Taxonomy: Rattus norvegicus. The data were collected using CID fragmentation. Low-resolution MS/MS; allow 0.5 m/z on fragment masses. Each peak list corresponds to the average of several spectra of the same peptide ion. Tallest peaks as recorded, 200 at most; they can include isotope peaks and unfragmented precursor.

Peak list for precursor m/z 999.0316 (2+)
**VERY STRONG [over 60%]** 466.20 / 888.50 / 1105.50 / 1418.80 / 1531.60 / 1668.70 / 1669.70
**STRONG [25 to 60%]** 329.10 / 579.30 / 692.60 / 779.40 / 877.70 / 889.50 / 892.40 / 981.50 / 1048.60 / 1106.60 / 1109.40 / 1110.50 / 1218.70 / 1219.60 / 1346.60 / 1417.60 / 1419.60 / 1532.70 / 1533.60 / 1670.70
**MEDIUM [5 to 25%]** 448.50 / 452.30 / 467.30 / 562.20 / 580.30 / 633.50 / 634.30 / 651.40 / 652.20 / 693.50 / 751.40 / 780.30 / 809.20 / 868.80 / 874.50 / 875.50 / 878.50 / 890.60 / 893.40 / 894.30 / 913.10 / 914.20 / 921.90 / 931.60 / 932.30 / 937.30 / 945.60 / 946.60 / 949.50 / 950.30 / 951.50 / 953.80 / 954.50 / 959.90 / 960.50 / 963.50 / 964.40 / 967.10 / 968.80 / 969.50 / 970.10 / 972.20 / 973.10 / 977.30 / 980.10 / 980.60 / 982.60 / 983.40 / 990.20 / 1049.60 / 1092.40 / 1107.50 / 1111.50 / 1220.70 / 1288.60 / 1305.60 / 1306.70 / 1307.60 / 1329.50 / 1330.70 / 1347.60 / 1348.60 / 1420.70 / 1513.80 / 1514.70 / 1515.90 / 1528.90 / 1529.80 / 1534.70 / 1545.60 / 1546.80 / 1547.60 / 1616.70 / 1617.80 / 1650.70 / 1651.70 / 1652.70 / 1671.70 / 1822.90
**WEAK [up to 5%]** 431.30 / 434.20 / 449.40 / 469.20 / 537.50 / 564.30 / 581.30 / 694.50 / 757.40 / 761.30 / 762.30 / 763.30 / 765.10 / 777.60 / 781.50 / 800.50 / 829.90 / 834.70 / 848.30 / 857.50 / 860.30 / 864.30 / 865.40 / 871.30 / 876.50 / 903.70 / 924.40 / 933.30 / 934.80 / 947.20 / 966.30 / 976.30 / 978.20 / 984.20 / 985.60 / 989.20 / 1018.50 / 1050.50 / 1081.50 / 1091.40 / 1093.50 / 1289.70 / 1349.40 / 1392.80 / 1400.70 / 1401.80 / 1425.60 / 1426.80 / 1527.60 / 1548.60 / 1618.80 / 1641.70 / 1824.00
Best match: EQSPHVVQSIISLIMGMK
Assignment confidence: strong
Chemical formula: C87H149N23O26S2
Calculated mass: 1996.0486 Da
Share of listed intensity explained: 42%
Stretches of unproven order: E1-H5, V6-Q8, S9-I10, M15-K18
Annotation: y4 = 466.20, y4 isotope = 467.30, b5-NH3 or y5-NH3 = 562.20, y5 or b5 = 579.30, y6 = 692.60, y6 isotope = 693.50, y7-H2O = 761.30, y7-NH3 = 762.30, y7 = 779.40, y7 isotope = 780.30, y8-H2O = 874.50, y8-NH3 = 875.50, y8-NH3 isotope = 876.50, b8-NH3 = 888.50, b8-NH3 isotope = 889.50, y8 = 892.40, y8 isotope = 893.40, prec-H2O^2 = 990.20, y10 = 1092.40, y10 isotope = 1093.50, b10 = 1105.50, b10 isotope = 1106.60, b11 = 1218.70, b11 isotope = 1219.60, b12-NH3 = 1288.60, b12-NH3 isotope = 1289.70, b12 = 1305.60, b12 isotope = 1306.70, y13 = 1418.80, b14-H2O = 1513.80, b14-H2O isotope = 1514.70, b14 = 1531.60, b14 isotope = 1532.70